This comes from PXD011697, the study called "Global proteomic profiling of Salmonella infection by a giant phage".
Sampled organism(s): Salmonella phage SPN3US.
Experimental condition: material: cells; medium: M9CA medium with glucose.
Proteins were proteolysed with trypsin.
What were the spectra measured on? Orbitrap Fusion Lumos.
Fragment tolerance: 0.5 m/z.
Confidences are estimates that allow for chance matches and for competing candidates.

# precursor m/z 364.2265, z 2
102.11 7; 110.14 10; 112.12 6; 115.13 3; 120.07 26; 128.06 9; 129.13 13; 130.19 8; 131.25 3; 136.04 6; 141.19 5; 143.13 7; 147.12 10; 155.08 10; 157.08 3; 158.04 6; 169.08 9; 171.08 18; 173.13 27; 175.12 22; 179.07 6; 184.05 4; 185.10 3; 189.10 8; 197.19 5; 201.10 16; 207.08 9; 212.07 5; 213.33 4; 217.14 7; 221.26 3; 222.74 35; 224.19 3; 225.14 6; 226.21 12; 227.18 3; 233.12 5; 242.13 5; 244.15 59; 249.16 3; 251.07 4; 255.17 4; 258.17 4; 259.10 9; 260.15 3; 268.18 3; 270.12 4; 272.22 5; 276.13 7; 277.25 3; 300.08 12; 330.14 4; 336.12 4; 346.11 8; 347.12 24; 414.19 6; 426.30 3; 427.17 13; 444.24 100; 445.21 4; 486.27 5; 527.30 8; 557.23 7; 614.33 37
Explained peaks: 175.12 = y1 | 276.13 = y2 | 347.12 = y3 | 444.24 = y4 | 222.74 = y4²⁺ | 557.23 = y5 | 614.33 = y6 | 171.08 = b2 | 157.08 = y1-H2O | 158.04 = y1-NH3 | 258.17 = y2-H2O | 259.10 = y2-NH3 | 330.14 = y3-NH3 | 426.30 = y4-H2O | 427.17 = y4-NH3 | 143.13 = a2 | 445.21 = y4 M+1
Best hit: LGLPATR
Assignment confidence: almost certain, 99%
PTMs: none
Theoretical neutral mass: 726.4388 Da
Intensity explained: 44%
Precursor neutral mass: 726.438 Da
Residues whose order the peaks leave open: none